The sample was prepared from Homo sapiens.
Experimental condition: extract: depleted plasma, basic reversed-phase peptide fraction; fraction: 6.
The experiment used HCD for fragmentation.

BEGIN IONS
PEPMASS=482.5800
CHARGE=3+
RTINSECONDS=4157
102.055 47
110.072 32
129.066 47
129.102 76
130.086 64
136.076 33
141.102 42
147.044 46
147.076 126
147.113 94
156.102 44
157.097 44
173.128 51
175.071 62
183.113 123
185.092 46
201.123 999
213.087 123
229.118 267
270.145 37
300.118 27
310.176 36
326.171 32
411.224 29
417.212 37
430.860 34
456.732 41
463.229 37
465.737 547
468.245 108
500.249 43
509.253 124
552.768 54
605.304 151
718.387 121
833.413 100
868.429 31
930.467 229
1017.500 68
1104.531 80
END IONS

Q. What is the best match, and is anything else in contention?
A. {"DLISSPDIHGTYK": "very strong"}

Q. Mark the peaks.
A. 147.113 -> y1, 310.176 -> y2, 411.224 -> y3, 468.245 -> y4, 605.304 -> y5, 718.387 -> y6, 833.413 -> y7, 417.212 -> y7^2+, 930.467 -> y8, 465.737 -> y8^2+, 1017.500 -> y9, 509.253 -> y9^2+, 1104.531 -> y10, 552.768 -> y10^2+, 229.118 -> b2, 129.102 -> y1-H2O, 130.086 -> y1-NH3, 147.076 -> y2-NH3^2+, 456.732 -> y8-H2O^2+, 500.249 -> y9-H2O^2+, 201.123 -> a2, 157.097 -> int. SP-CO, 175.071 -> int. SS, 185.092 -> int. SP, 213.087 -> int. PD, 300.118 -> int. SPD, 326.171 -> int. PDI, 463.229 -> int. PDIH, 110.072 -> imm H, 136.076 -> imm Y

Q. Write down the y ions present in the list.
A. y1, y2, y3, y4, y5, y6, y7, y8, y9 and y10.

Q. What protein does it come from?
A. Pigment epithelium-derived factor (SERPINF1, P36955), residues 111 to 123.

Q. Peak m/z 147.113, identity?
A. What appears at m/z 147.113 is y1, namely the last residue (K), charge 1+.